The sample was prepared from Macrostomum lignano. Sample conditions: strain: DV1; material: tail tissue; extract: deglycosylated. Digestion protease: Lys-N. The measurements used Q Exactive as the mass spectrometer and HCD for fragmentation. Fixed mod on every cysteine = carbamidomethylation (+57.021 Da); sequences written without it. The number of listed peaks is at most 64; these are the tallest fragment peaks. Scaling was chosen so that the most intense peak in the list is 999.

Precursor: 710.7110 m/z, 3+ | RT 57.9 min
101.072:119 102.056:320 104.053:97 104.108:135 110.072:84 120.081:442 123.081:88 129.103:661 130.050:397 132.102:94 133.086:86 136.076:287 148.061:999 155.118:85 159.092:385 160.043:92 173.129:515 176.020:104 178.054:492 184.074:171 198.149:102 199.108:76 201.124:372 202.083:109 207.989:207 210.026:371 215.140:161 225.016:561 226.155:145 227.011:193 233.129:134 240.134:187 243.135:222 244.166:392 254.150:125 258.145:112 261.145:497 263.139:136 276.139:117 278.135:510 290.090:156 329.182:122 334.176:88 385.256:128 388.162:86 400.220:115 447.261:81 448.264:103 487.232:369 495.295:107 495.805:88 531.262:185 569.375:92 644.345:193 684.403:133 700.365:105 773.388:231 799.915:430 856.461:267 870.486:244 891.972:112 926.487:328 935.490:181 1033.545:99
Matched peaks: {"y(1)+": 148.061, "y(2)+": 261.145, "b(2)+": 258.145, "b(3)+": 329.182, "b(4)+": 400.220, "b(5)+": 531.262, "b(6)+": 644.345, "b(7)+": 773.388, "b(12)++": 700.365, "b(14)++": 799.915, "b(15)++": 856.461, "b(16)++": 891.972, "b(17)++": 935.490, "y(1)-H2O+": 130.050, "y(2)-H2O+": 243.135, "b(2)-H2O+": 240.134, "b(17)-H2O++": 926.487, "immonium Q": 101.072, "immonium E": 102.056, "immonium M": 104.053}
Suggested sequence: KEAAMLELEDLRAQLASLE
ID confidence: 99%
Alternatives: n/a
Modifications: none; Monoisotopic mass: 2129.1038 Da; Precursor mass error: +3.4 ppm; Matched intensity: 36%; Cleavages seen: 12 of 18; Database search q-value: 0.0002